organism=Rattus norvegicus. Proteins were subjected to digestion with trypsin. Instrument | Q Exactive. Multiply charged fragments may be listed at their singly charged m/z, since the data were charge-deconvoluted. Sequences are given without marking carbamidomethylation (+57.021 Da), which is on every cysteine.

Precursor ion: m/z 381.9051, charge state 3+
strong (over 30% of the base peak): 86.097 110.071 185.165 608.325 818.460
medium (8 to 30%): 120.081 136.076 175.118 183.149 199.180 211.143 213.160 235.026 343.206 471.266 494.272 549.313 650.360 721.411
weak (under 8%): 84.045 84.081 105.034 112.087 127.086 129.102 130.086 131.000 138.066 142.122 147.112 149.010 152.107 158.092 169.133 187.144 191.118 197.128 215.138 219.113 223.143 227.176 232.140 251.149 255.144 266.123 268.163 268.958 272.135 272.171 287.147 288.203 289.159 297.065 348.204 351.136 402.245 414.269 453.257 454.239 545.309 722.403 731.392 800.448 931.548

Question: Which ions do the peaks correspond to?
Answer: 86.097 [imm(L/I)]; 608.325 [y5]; 818.460 [y7]; 110.071 [imm(H)]; 185.165 [a2]; 471.266 [y4]; 721.411 [y6]; 183.149 [int(LP-CO)]; 175.118 [y1]; 213.160 [b2]; 343.206 [y3]; 211.143 [int(LP)]; 199.180 [int(LL-CO)]; 255.144 [y2-NH3]; 931.548 [y8]; 272.171 [y2]; 84.045 [imm(Q-NH3)]; 251.149 [int(LH)]; 158.092 [y1-NH3]; 266.123 [int(HQ)]; 348.204 [int(PLH)]; 112.087 [imm(R-NH3)]; 453.257 [y4-H2O]; 454.239 [y4-NH3]; 227.176 [int(LL)]

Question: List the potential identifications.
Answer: VLLPLHQAPR (almost certain)

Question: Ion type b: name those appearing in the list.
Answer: b2.

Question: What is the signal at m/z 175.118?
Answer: m/z 175.118: y1, the last residue (R), charge 1+.